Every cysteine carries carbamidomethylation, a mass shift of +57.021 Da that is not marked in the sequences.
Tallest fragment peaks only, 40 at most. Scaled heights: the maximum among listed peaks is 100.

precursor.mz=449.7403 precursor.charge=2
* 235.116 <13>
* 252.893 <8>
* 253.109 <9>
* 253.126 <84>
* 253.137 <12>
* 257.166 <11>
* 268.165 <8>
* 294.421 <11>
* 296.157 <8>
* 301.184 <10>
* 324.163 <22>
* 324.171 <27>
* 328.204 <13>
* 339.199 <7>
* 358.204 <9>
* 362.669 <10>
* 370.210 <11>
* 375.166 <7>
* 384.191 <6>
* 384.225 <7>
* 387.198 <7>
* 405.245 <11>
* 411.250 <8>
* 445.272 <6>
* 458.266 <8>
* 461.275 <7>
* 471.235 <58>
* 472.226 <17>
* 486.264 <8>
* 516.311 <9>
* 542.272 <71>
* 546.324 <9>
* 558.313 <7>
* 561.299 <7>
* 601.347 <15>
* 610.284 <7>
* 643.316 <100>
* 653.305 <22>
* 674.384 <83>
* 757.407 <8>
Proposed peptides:
1. AALTAFAPH, probability 0.99
Modifications: none | Formula: C42H63N11O11 | Precursor mass error: -5.3 ppm | Share of listed intensity explained: 48% | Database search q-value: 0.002 | Protein match: Glycerol-3-phosphate dehydrogenase [NAD(P)+] (gpsA, P58141) | Residues: 87-95 | Organism: Caulobacter vibrioides | Precursor neutral mass: 897.466 Da | Residues whose order the peaks leave open: A1-L3, P8-H9
Fragment annotation: y6 = 643.32, y2 = 253.13, y5 = 542.27, y4 = 471.24, y3 = 324.16, y2-H2O = 235.12, b4-H2O = 339.20, int(AFAP) = 387.20

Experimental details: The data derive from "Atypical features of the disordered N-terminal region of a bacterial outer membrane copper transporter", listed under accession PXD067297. The biological material was derived from Caulobacter vibrioides NA1000. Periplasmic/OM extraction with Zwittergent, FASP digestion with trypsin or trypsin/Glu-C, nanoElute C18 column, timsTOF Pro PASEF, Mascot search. Conditions of this sample: strain: NA1000; medium: PYE. Proteins were subjected to digestion with trypsin. Mass spectrometer: timsTOF Pro.